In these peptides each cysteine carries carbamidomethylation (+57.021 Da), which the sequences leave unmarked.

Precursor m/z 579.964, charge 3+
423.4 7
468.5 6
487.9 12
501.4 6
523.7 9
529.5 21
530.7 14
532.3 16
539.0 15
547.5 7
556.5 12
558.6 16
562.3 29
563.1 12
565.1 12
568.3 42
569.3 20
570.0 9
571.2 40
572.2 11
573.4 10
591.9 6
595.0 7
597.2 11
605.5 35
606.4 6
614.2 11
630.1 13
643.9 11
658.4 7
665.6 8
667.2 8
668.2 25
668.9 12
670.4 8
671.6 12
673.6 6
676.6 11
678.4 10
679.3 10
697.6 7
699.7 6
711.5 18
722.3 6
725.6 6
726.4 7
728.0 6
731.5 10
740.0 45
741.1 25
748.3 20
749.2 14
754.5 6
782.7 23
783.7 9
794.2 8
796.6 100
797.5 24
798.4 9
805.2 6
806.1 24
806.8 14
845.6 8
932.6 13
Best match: SRGVEAARDNMFSGLK
Estimated probability: 0.99
Could also be: none close
Mods: none | Source protein: Glucose-6-phosphate isomerase (Gpi, Q6P6V0) | Protein positions: 74-89 | Observed mass: 1736.870 Da
Explained peaks: 570.0 y10++; 605.5 y11++; 711.5 b13++; 740.0 b14++; 796.6 b15++ or y7

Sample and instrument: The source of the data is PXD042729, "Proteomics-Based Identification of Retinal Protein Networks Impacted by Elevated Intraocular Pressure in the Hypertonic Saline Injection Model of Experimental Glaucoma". The biological source of the sample is Rattus norvegicus. Experimental condition: strain: Brown Norway; material: retina. Protease for the digest: trypsin. Which instrument? LTQ Orbitrap Velos. Fragment tolerance: 0.5 m/z.